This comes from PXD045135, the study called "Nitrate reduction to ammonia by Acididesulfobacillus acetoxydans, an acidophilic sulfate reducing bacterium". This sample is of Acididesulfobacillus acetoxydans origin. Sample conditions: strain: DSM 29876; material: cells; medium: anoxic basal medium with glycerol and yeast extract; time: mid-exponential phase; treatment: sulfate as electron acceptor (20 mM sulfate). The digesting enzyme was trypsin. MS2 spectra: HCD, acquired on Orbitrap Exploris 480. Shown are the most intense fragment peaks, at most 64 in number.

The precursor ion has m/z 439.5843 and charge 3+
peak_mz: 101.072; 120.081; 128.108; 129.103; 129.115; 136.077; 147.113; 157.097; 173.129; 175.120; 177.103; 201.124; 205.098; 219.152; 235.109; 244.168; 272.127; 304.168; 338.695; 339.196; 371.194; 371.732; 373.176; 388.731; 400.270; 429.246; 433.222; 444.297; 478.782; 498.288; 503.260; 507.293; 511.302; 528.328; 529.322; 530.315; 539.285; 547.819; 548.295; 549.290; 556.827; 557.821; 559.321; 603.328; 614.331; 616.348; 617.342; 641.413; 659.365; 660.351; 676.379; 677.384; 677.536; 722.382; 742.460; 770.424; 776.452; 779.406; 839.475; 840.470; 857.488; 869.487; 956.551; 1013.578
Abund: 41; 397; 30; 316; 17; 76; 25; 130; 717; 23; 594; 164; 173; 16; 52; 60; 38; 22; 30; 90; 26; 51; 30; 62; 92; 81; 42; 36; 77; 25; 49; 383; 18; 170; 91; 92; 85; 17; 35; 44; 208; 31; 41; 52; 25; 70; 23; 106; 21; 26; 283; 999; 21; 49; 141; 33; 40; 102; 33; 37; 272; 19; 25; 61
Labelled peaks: 129.115: a1, 175.120: y1, 429.246: b7++, 478.782: b8++, 498.288: y9-H2O++, 507.293: y9++, 616.348: y5, 839.475: b7-H2O, 840.470: b7-NH3, 857.488: b7, 956.551: b8, 1013.578: y9
Sequence: RM[Oxidation]GARIRVEGR - very likely, 90%
Calculated mass: 1315.7255 Da; Error: +4.2 ppm; Matched intensity: 15%; Cleavages seen: 5 of 10; Species: Acididesulfobacillus acetoxydans; Residues the ladder does not order: R1-M2, G3-I6, E9-G10